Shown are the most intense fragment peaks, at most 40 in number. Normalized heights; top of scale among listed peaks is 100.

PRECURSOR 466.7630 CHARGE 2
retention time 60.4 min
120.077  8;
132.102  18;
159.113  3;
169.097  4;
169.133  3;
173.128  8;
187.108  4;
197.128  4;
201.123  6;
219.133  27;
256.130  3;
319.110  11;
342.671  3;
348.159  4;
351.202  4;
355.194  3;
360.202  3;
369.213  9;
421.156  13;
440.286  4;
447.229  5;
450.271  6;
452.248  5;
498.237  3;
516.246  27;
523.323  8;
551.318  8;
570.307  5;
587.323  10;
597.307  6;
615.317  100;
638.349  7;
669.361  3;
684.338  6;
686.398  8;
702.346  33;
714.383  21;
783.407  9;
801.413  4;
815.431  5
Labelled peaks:
132.10 → y1
219.13 → y2
197.13 → b2
355.19 → b4
615.32 → b6
714.38 → b7
801.41 → b8
201.12 → y2-H2O
447.23 → y4-H2O
815.43 → y8-H2O
450.27 → b5-H2O
551.32 → b6-CH4SO
597.31 → b6-H2O
783.41 → b8-H2O
169.13 → a2
587.32 → a6
159.11 → internal-VS-CO
169.10 → internal-PA
187.11 → internal-VS
256.13 → internal-PAS
348.16 → internal-SLM[+15.9949]
369.21 → internal-PASL
516.25 → internal-PASLM[+15.9949]
Top hit: VPASLM[+15.9949]VSL, 99%
Precursor mass error: +7.1 ppm
Matched intensity: 69%
Backbone bonds with an ion: 5 of 8
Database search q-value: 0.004
Species: Homo sapiens
Observed mass: 931.511 Da

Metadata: Sample organism: Homo sapiens. Conditions of this sample: strain: C1R.B*35:01; material: B-lymphoblastoid cells; genotype: transfected with HLA-B*35:01; treatment: uninfected; extract: HLA class I peptides immunopurified with W6/32 antibody; fraction: pool 8. Protease: none. Spectra from Q Exactive.